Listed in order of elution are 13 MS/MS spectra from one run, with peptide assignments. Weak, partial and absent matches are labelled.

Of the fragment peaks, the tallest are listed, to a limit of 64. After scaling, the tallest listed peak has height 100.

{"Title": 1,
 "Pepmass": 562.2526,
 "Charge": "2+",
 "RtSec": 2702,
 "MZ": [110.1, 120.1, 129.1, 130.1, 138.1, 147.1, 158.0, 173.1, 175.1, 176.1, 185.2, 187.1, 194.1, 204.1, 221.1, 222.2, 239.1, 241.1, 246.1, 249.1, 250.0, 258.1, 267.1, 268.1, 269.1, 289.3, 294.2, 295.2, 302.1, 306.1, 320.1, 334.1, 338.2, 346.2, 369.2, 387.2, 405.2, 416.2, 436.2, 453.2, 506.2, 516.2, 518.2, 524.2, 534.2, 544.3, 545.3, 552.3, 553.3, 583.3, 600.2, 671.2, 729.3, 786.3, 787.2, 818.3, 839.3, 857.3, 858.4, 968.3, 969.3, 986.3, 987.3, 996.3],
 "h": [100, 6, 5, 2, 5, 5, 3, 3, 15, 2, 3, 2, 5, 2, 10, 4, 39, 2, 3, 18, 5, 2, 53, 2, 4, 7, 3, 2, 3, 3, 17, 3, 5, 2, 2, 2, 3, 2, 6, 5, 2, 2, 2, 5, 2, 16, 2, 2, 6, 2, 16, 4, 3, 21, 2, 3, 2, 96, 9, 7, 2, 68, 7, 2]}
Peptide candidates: {"HEAGEFFMR": "99%"}
Theoretical neutral mass: 1122.4917 Da
Neutral mass: 1122.491 Da
Annotated peaks: 120.1 imm. F | 158.0 y1-NH3 | 175.1 y1 | 239.1 a2 | 249.1 b2-H2O | 267.1 b2 | 306.1 y2 | 320.1 b3-H2O | 338.2 b3 | 436.2 y3-NH3 | 453.2 y3 | 506.2 b5-H2O | 524.2 b5 | 553.3 prec-H2O²⁺ | 583.3 y4-NH3 | 600.2 y4 | 671.2 b6 | 729.3 y5 | 786.3 y6 | 787.2 y6 isotope | 818.3 b7 | 839.3 y7-H2O | 857.3 y7 | 858.4 y7 isotope | 968.3 y8-H2O | 986.3 y8 | 987.3 y8 isotope

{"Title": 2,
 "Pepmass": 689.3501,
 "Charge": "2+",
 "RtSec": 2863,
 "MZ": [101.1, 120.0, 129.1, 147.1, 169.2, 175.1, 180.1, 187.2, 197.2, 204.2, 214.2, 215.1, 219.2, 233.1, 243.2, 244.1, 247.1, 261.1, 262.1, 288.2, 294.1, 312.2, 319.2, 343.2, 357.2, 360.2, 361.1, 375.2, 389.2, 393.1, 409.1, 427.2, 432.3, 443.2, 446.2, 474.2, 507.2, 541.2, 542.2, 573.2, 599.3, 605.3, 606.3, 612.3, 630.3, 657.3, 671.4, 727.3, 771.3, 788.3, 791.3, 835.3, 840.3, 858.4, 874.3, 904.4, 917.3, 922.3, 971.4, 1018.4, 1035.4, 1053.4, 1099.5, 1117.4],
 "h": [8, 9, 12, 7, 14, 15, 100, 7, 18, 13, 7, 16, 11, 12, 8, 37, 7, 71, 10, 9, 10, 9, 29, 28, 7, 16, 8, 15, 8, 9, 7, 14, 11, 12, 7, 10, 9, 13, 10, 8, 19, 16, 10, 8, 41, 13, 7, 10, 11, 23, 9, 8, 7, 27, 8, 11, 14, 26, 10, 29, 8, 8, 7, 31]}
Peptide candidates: {"LM(ox)VTEGTPTIN(deam)GK": "99%"}
Theoretical neutral mass: 1376.6857 Da
Neutral mass: 1376.686 Da
Annotated peaks: 129.1 y1-H2O | 147.1 y1 | 187.2 y2-NH3 | 204.2 y2 | 233.1 a2 | 261.1 b2 | 319.2 y3 | 357.2 y7-H2O²⁺ | 360.2 b3 | 432.3 y4 | 443.2 b4-H2O | 573.2 b5-NH3 | 612.3 y6-H2O | 630.3 y6 | 771.3 y8-NH3 | 788.3 y8 | 917.3 y9 | 1018.4 y10 | 1099.5 y11-H2O | 1117.4 y11

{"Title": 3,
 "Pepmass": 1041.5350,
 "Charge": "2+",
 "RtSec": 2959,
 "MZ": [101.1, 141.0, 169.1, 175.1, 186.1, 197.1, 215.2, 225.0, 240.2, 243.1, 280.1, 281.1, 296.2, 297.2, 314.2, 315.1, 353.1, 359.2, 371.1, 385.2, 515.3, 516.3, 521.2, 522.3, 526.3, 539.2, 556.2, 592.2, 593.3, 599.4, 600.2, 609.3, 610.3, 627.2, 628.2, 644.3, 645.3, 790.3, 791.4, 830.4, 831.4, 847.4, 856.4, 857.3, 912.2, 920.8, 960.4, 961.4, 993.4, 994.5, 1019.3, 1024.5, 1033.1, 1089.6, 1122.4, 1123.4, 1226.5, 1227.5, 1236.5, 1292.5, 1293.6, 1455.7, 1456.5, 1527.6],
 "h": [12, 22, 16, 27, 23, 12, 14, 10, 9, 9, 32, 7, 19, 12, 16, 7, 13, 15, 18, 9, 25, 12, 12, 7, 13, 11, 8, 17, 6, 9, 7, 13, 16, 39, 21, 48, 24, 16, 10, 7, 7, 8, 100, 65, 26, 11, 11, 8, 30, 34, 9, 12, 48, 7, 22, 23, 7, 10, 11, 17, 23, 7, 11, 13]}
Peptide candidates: no reliable match
Neutral mass: 2081.055 Da

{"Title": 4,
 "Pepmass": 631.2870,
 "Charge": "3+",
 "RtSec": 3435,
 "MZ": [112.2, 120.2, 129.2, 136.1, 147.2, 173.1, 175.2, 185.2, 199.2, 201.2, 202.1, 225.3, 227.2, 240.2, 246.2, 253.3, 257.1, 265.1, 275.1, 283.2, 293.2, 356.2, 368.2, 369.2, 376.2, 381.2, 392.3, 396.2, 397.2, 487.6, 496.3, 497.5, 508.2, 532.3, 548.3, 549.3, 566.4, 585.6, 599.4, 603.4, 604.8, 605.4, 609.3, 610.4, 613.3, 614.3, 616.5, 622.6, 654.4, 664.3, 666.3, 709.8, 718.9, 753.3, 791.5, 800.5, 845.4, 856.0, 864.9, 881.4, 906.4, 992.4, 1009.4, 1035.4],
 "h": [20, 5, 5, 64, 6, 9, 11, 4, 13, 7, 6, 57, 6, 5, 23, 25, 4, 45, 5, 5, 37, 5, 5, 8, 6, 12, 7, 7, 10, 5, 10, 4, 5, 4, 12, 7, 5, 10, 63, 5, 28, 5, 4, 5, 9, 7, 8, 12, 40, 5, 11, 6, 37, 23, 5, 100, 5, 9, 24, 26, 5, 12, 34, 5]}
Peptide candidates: {"YEYEVITTNDDRW(diox)R": "90%"}
Theoretical neutral mass: 1890.8384 Da
Neutral mass: 1890.839 Da
Annotated peaks: 136.1 imm. Y | 175.2 y1 | 265.1 a2 | 293.2 b2 | 376.2 y2-NH3 | 532.3 y3-NH3 | 548.3 y8²⁺ or b9-H2O²⁺ | 604.8 y9²⁺ | 654.4 y10²⁺ | 664.3 y4 | 666.3 b5-H2O | 718.9 y11²⁺ | 800.5 y12²⁺ | 856.0 y13-H2O²⁺ | 864.9 y13²⁺

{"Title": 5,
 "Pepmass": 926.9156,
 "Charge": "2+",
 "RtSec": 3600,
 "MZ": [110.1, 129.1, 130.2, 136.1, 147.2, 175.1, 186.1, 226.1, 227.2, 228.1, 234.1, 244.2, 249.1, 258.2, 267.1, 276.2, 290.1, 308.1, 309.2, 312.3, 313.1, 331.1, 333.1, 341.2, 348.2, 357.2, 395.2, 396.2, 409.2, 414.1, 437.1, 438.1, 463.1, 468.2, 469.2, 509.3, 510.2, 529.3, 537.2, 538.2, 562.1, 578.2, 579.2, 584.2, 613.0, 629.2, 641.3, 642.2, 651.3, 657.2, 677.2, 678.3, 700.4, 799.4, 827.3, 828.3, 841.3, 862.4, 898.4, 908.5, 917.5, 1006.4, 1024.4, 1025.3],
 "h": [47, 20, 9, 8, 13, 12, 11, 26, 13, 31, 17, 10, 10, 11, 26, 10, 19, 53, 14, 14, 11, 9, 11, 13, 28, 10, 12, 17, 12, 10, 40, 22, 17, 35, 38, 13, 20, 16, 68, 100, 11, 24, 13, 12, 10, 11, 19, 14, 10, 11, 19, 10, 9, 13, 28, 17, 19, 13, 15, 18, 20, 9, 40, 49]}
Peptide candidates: {"AVHEFGWPSYVDDNSK as its M+2 isotope": "85%"}
Theoretical neutral mass: 1849.8271 Da
Neutral mass: 1851.817 Da (M+2 peak)
Annotated peaks: 110.1 imm. H | 129.1 y1-H2O | 136.1 imm. Y | 147.2 y1 | 234.1 y2 | 290.1 b3-H2O | 308.1 b3 | 331.1 y3-NH3 | 348.2 y3 | 409.2 a4 | 437.1 b4 | 463.1 y4 | 578.2 y5 | 584.2 b5 | 641.3 b6 | 677.2 y6 | 678.3 y6 isotope | 799.4 a7 | 827.3 b7 | 828.3 b7 isotope | 1006.4 y9-H2O | 1024.4 y9

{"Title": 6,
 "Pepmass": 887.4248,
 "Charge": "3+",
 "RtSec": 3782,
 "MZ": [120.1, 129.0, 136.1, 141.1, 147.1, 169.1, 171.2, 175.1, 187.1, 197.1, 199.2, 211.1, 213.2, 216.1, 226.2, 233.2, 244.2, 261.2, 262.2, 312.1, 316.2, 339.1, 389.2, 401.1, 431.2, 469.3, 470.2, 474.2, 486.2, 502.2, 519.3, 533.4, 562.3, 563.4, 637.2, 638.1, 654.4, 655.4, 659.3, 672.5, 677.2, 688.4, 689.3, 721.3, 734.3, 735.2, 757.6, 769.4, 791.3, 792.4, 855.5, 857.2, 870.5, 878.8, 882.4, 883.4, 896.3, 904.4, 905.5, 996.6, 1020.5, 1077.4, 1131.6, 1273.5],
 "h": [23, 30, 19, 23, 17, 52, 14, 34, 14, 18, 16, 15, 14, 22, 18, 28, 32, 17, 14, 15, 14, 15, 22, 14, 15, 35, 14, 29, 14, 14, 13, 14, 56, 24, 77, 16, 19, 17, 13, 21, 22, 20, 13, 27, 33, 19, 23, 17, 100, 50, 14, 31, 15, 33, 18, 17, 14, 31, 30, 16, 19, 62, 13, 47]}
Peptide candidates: {"SQQSGGLGGSGGLGGGSNAGGLLGGN(deam)SSGGVR": "75%"}
Neutral mass: 2659.253 Da
Annotated peaks: 175.1 y1 | 216.1 b2 | 316.2 a3 | 339.1 y7²⁺ | 431.2 b4 | 562.3 y6 | 563.4 y6 isotope | 659.3 y7-H2O | 677.2 y7 | 734.3 y8 | 735.2 y8 isotope | 791.3 y9 | 792.4 y9 isotope | 878.8 b22²⁺ | 904.4 y10 | 1131.6 y13

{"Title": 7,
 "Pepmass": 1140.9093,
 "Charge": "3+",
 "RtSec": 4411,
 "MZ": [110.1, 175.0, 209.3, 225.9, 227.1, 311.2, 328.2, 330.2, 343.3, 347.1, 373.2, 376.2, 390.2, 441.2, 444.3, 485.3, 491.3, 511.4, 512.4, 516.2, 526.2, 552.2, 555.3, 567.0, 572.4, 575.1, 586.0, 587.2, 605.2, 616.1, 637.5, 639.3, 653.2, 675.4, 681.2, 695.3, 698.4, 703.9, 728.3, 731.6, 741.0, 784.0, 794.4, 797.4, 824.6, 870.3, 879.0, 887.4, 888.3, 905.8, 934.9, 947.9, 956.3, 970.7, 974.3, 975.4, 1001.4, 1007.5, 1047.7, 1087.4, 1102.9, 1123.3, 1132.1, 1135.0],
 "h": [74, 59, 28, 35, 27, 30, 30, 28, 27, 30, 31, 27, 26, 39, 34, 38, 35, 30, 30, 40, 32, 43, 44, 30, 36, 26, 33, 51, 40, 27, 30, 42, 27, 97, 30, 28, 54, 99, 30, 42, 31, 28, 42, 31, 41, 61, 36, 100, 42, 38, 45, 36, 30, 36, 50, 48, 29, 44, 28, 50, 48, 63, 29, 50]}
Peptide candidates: {"RLALTPMGTQAHEWFQAHQQISPDLATSQR as its M+2 isotope": "85%", "RLALTPMGTQAHEWFQ(deam)AHQQISPDLATSQR as its M+1 isotope": "10%"}
Theoretical neutral mass: 3417.7000 Da
Neutral mass: 3419.706 Da (M+2 peak)
Annotated peaks (first sequence): 110.1 imm. H | 175.0 y1 | 390.2 y3 | 444.3 y8²⁺ | 491.3 y4 | 555.3 b5 | 639.3 b12²⁺ | 675.4 y6 | 703.9 b13²⁺ | 741.0 y13²⁺ | 784.0 y20³⁺ | 870.3 b15²⁺ | 887.4 y8 | 888.3 y8 isotope | 934.9 b16²⁺ | 974.3 y9 | 1087.4 y10 | 1102.9 b19²⁺

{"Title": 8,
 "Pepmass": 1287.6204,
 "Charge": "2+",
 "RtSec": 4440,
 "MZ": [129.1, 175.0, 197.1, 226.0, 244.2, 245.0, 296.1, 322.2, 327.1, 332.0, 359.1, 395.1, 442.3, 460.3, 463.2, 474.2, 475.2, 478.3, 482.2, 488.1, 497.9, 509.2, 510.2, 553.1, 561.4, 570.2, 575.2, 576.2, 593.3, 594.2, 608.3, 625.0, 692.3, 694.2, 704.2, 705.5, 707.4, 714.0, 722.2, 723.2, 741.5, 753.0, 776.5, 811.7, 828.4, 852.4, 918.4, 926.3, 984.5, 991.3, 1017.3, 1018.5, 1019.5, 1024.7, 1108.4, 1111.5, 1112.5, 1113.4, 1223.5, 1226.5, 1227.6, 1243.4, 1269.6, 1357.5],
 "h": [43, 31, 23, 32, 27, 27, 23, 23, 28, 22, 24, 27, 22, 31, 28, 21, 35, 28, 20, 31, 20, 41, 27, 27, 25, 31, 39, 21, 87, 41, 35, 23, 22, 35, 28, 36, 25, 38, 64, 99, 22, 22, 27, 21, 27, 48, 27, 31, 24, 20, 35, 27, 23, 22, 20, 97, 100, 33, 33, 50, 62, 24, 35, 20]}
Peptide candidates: {"FSDKDEPVVTVEN(deam)GEFAVVNYGR as its M+2 isotope": "90%"}
Theoretical neutral mass: 2571.2129 Da
Neutral mass: 2573.226 Da (M+2 peak)
Annotated peaks: 175.0 y1 | 322.2 a3 | 332.0 b3-H2O | 395.1 y3 | 478.3 b4 | 509.2 y4 | 575.2 b5-H2O | 593.3 b5 | 594.2 b5 isotope | 608.3 y5 | 694.2 a6 | 704.2 b6-H2O | 707.4 y6 | 722.2 b6 | 828.4 y15²⁺ | 918.4 b8 | 1017.3 b9 | 1018.5 b9 isotope | 1111.5 y10 | 1112.5 y20²⁺ | 1226.5 y11

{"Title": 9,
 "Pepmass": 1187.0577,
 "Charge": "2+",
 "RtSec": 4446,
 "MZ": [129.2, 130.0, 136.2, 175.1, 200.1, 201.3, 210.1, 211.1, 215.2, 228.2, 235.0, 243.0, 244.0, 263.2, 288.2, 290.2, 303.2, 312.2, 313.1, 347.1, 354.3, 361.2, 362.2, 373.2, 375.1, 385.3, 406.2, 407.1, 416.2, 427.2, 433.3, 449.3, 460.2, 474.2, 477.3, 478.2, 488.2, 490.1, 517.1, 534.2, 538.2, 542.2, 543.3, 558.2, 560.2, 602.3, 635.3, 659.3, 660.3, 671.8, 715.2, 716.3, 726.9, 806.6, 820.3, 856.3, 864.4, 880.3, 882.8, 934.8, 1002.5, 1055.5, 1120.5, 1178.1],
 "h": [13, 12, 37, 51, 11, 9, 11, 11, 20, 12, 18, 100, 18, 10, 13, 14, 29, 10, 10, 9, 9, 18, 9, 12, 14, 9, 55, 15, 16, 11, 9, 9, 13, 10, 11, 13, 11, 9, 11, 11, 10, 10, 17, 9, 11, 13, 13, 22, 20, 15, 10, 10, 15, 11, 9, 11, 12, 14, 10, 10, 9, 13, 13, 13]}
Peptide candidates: {"IEYVGN(deam)GYINEAQNM(ox)GWLQR as its M+1 isotope": "40%", "IEYVGNGYINEAQN(deam)M(ox)GWLQR as its M+1 isotope": "30%", "IEYVGNGYINEAQ(deam)NM(ox)GWLQR as its M+1 isotope": "10%"}
Neutral mass: 2372.101 Da (M+1 peak)
Annotated peaks (first sequence): 136.2 imm. Y | 175.1 y1 | 215.2 a2 | 243.0 b2 | 303.2 y2 | 406.2 b3 | 407.1 b3 isotope | 416.2 y3 | 477.3 a4 | 534.2 a5 | 602.3 y4 | 659.3 y5 or b6-H2O | 716.3 b7-H2O | 880.3 b8-NH3

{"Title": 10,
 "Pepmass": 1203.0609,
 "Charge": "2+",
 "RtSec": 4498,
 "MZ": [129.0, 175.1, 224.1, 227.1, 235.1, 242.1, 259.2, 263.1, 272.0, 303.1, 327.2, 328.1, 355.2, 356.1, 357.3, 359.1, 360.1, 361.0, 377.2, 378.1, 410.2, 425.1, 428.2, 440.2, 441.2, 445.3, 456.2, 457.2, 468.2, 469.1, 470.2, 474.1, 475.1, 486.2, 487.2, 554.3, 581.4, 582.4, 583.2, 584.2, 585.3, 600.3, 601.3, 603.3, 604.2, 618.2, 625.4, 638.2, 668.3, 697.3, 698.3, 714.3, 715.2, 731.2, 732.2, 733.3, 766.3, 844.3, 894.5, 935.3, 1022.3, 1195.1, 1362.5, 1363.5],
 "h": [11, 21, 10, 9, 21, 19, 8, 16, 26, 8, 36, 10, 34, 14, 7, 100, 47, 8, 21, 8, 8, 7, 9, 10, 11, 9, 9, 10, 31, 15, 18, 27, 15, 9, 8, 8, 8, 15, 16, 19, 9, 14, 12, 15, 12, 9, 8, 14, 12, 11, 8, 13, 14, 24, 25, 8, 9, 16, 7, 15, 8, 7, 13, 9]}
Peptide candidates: {"DFNPSGIILSGGPESTTEEN(deam)SPR": "98%"}
Theoretical neutral mass: 2404.1030 Da
Neutral mass: 2404.107 Da
Annotated peaks: 175.1 y1 | 235.1 a2 | 263.1 b2 | 272.0 y2 | 359.1 y3 | 377.2 b3 | 378.1 b3 isotope | 456.2 y4-H2O or b4-H2O | 457.2 y4-NH3 or b4-NH3 | 474.1 b4 or y4 | 603.3 y5 | 618.2 b6 | 714.3 b7-NH3 or y6-H2O | 715.2 y6-NH3 | 731.2 b7 | 732.2 y6 | 733.3 y6 isotope | 844.3 b8 | 894.5 y17²⁺

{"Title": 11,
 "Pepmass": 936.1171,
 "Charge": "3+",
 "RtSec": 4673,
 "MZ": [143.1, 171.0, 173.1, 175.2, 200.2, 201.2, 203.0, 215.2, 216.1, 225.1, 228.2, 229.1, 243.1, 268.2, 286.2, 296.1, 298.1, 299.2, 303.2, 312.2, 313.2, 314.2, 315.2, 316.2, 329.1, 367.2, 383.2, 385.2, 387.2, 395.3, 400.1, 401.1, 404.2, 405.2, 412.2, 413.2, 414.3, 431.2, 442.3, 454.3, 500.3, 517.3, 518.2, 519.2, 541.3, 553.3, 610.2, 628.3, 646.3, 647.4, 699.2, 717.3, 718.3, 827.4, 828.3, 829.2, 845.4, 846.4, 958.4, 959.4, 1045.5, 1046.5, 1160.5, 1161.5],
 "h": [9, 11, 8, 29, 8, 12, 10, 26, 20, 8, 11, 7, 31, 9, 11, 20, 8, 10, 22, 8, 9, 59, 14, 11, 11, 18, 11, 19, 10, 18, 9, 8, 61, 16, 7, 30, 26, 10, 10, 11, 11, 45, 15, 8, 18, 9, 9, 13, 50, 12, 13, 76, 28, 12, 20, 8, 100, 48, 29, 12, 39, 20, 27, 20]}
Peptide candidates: {"ELAVQSANSTNSQ(deam)SDLDSIQAEITQR": "35%", "ELAVQSANSTN(deam)SQSDLDSIQAEITQR": "30%", "ELAVQSAN(deam)STNSQSDLDSIQAEITQR": "20%"}
Neutral mass: 2805.329 Da
Annotated peaks (first sequence): 175.2 y1 | 215.2 a2 | 225.1 b2-H2O | 243.1 b2 | 296.1 b3-H2O | 303.2 y2 | 314.2 b3 | 385.2 a4 | 387.2 y3-NH3 | 395.3 b4-H2O | 404.2 y3 | 405.2 y3 isotope | 413.2 b4 | 500.3 y4-NH3 | 517.3 y4 | 518.2 y4 isotope | 541.3 b5 | 610.2 b6-H2O | 628.3 b6 | 646.3 y5 | 647.4 y5 isotope | 717.3 y6 | 718.3 y6 isotope | 827.4 y7-H2O | 828.3 y7-NH3 | 829.2 y7-NH3 isotope | 845.4 y7 | 958.4 y8 | 959.4 y8 isotope | 1045.5 y9 | 1046.5 y9 isotope | 1160.5 y10 | 1161.5 y10 isotope

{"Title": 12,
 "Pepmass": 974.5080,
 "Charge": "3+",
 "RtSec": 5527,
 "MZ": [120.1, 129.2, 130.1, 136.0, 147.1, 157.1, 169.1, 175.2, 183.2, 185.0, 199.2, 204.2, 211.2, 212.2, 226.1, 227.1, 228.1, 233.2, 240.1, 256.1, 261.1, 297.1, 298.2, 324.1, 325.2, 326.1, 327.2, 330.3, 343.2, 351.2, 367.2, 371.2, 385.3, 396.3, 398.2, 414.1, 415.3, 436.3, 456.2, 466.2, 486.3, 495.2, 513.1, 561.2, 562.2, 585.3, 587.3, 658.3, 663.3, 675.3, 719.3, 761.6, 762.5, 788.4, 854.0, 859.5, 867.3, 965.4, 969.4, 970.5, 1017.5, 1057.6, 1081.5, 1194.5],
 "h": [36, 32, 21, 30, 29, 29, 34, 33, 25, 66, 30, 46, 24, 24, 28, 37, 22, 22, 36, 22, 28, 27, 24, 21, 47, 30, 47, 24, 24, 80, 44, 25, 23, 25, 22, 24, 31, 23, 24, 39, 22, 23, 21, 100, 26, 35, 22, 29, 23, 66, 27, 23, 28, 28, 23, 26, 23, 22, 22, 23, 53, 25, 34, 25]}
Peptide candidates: {"LAASLFASK(cam)APQATGESLDM(ox)AINPIFGK": "75%"}
Neutral mass: 2920.502 Da
Annotated peaks: 120.1 imm. F | 147.1 y1 | 157.1 a2 | 185.0 b2 | 204.2 y2 | 256.1 b3 | 325.2 b4-H2O | 343.2 b4 | 351.2 y3 | 456.2 b5 | 561.2 y5 | 562.2 y5 isotope | 585.3 b6-H2O | 658.3 y6-NH3 | 675.3 y6 | 788.4 y7 | 859.5 y8 | 1017.5 b10 | 1081.5 y20²⁺

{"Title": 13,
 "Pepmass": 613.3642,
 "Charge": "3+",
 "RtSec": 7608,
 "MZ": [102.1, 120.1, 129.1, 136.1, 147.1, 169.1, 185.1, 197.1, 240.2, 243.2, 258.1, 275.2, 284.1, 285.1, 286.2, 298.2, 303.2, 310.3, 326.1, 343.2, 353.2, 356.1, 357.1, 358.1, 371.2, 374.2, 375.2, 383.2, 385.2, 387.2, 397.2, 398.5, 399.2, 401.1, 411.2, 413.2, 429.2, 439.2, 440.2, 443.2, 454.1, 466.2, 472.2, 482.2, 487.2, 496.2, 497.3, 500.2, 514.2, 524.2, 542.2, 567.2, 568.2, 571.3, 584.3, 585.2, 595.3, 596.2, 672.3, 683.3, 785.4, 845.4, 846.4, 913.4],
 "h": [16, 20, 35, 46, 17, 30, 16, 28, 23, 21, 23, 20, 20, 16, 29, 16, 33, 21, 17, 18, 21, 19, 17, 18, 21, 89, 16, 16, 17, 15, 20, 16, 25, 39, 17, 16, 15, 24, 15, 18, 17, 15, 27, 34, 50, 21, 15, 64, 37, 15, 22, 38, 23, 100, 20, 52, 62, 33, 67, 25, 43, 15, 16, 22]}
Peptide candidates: {"(ac)-IFALPVIEQLTPVLSR": "85%"}
Theoretical neutral mass: 1837.0713 Da
Neutral mass: 1837.071 Da
Annotated peaks: 120.1 imm. F | 275.2 a2 | 303.2 b2 | 356.1 b3-H2O | 358.1 y3-NH3 | 374.2 b3 | 487.2 b4 | 571.3 y5 | 584.3 b5 | 672.3 y6 | 683.3 b6 | 785.4 y7 | 913.4 y8

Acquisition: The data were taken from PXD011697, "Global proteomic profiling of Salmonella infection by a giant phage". Sample: Salmonella phage SPN3US. Sample details: material: cells; medium: M9CA medium with glucose. enzyme=trypsin. The mass spectrometer used for acquisition was Orbitrap Fusion Lumos. Fragment tolerance: 0.5 m/z.